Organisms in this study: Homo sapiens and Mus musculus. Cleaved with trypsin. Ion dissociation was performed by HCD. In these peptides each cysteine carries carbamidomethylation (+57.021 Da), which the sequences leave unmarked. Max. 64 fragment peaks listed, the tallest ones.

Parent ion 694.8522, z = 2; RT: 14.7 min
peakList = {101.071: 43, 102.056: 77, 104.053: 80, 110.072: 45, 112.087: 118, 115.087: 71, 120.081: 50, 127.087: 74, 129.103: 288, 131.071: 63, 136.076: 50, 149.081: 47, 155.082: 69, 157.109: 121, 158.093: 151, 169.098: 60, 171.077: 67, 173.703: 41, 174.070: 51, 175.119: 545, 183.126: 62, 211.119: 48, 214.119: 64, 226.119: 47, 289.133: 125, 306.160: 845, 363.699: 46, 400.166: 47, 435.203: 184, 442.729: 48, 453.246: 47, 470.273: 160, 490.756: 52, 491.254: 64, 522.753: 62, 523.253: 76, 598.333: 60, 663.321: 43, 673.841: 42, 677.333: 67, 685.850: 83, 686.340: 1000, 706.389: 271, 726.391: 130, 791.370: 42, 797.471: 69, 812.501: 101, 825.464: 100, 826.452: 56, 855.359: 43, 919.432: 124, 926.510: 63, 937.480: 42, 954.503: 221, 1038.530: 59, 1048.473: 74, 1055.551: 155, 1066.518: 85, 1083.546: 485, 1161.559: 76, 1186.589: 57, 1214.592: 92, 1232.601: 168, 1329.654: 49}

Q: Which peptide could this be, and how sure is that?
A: RALEQQVEEMR (high)

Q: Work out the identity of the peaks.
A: 101.07 -> imm Q; 102.06 -> imm E; 104.05 -> imm M; 112.09 -> imm R-NH3; 157.11 -> y1-H2O; 158.09 -> y1-NH3; 175.12 -> y1; 211.12 -> b2-NH3; 289.13 -> y2-NH3; 306.16 -> y2; 363.70 -> b6++; 435.20 -> y3; 453.25 -> b4-NH3; 470.27 -> b4; 598.33 -> b5; 663.32 -> y5; 685.85 -> precursor-H2O++; 686.34 -> precursor-NH3++; 726.39 -> b6; 791.37 -> y6; 825.46 -> b7; 919.43 -> y7; 926.51 -> a8; 937.48 -> b8-NH3; 954.50 -> b8; 1048.47 -> y8; 1055.55 -> a9; 1066.52 -> b9-NH3; 1083.55 -> b9; 1161.56 -> y9; 1186.59 -> a10; 1214.59 -> b10; 1232.60 -> y10

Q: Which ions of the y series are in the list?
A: y1, y2, y3, y5, y6, y7, y8, y9 and y10.

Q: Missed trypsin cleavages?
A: 1: after R1.

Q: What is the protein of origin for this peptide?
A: Myosin-10 (MYH10, P35580, Homo sapiens), residues 1535 to 1545 (shared; other genes: 1).

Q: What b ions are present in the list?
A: b4, b5, b6, b7, b8, b9 and b10.